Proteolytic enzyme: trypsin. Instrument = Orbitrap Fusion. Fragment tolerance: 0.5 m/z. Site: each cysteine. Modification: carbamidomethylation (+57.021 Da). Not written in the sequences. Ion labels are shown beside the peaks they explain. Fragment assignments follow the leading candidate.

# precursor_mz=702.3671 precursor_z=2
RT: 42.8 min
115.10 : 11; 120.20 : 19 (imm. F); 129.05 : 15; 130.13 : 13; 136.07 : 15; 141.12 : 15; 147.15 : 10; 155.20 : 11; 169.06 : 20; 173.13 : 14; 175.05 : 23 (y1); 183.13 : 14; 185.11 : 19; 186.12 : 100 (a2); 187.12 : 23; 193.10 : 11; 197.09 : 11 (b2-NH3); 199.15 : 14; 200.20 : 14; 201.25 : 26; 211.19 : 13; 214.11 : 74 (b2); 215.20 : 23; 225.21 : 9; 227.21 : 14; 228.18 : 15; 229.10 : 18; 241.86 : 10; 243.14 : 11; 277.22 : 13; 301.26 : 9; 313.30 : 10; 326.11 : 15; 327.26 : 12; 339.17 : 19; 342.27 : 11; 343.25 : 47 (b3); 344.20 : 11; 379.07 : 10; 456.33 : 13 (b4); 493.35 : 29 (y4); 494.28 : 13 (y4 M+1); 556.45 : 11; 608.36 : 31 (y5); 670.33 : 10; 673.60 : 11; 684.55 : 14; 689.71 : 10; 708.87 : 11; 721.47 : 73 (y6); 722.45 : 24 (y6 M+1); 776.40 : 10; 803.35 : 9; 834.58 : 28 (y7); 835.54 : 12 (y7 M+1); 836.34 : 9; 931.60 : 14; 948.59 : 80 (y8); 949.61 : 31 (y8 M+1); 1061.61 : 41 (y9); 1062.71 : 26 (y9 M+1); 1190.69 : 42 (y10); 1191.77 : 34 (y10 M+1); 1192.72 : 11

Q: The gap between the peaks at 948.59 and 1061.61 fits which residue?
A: A difference of 113.02 is observed; it matches leucine or isoleucine (L/I), residue mass 113.08.

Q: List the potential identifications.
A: NVELNIIDNFGR - 0.99

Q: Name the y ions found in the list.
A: y1, y4, y5, y6, y7, y8, y9 and y10.

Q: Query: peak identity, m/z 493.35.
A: m/z 493.35 is identified as y4, representing the last 4 residues (NFGR), charge 1+.

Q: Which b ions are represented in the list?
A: b2, b3 and b4.

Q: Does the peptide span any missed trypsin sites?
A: There are none.